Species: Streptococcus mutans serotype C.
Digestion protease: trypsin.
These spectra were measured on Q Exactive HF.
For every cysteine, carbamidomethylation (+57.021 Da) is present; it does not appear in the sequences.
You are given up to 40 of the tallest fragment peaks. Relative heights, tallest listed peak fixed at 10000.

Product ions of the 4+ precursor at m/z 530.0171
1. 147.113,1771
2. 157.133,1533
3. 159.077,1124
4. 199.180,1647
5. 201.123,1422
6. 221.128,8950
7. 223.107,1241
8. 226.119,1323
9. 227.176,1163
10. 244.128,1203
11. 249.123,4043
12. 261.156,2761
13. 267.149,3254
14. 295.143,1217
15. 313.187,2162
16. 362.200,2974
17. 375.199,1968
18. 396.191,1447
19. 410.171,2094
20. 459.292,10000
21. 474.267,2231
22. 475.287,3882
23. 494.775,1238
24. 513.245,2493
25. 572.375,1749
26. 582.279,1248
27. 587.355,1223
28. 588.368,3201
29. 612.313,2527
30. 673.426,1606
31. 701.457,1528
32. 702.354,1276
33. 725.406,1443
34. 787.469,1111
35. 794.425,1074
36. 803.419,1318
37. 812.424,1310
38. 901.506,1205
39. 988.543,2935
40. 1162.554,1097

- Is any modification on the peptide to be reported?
  No, none.

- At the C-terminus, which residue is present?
  It is lysine (K).

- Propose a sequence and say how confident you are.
  #1 TFFFDETGALSNNTLPSKK (high)

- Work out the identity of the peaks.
  147.113 y1; 159.077 TG internal; 201.123 LS internal; 221.128 a2; 249.123 b2; 267.149 FF-CO internal; 295.143 FF internal; 313.187 PSK internal; 396.191 b3; 410.171 FFD internal; 459.292 y4; 494.775 y9++; 572.375 y5; 673.426 y6; 787.469 y7; 901.506 y8; 988.543 y9
Likely co-fragmented peptide: VFHEVLSMDDAATDLVNNK/4 at m/z 530.26, with 261.156 y2; 375.199 y3; 474.267 y4; 513.245 b4; 587.355 y5; 612.313 b5; 803.419 y7; 812.424 b7